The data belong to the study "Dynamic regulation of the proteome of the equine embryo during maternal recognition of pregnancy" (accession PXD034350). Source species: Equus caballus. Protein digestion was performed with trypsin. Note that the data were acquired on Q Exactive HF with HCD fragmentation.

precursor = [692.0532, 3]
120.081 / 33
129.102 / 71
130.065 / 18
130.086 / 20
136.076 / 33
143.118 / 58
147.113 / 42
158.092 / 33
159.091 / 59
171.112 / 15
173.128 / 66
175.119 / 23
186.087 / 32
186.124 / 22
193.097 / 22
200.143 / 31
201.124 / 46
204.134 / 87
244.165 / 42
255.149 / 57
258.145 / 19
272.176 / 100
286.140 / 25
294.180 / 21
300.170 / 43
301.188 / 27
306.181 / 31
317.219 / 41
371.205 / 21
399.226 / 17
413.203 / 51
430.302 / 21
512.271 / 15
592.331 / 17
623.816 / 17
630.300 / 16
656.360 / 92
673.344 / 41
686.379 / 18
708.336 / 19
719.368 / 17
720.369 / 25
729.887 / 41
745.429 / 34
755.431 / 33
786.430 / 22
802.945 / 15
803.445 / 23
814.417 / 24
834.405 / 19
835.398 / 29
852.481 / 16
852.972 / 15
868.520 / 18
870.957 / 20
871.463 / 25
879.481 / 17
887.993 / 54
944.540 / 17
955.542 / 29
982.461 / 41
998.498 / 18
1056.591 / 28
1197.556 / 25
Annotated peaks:
| m/z | ion |
|---|---|
| 147.113 | y1 +K |
| 204.134 | y2 +G |
| 317.219 | y3 +L |
| 430.302 | y4 +L |
| 745.429 | y13²⁺ |
| 802.945 | y14²⁺ +D |
| 852.481 | y15²⁺ +V |
| 887.993 | y16²⁺ +A |
| 592.331 | y16³⁺ |
| 944.540 | y17²⁺ +L |
| 300.170 | b2 +WL |
| 371.205 | b3 +A |
| 879.481 | b15²⁺ |
| 129.102 | y1-H2O |
| 130.086 | y1-NH3 |
| 186.124 | y2-H2O |
| 708.336 | b12-NH3²⁺ |
| 814.417 | b14-NH3²⁺ |
| 870.957 | b15-NH3²⁺ |
| 272.176 | a2 |
| 686.379 | p-NH3³⁺ |
| 286.140 | internal AVD |
| 399.226 | internal LAVD |
| 159.091 | imm W |
| 803.445 | y14²⁺ 13C |
| 871.463 | b15-NH3²⁺ 13C |
Sequences that fit:
1) WLAVDHENVRPDIVLLGK | 99%
Mods: none
Theoretical neutral mass: 2073.1371 Da
Bonds covered: 9 of 17
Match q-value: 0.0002
Observed mass: 2073.138 Da
Order taken from the database: H6-V14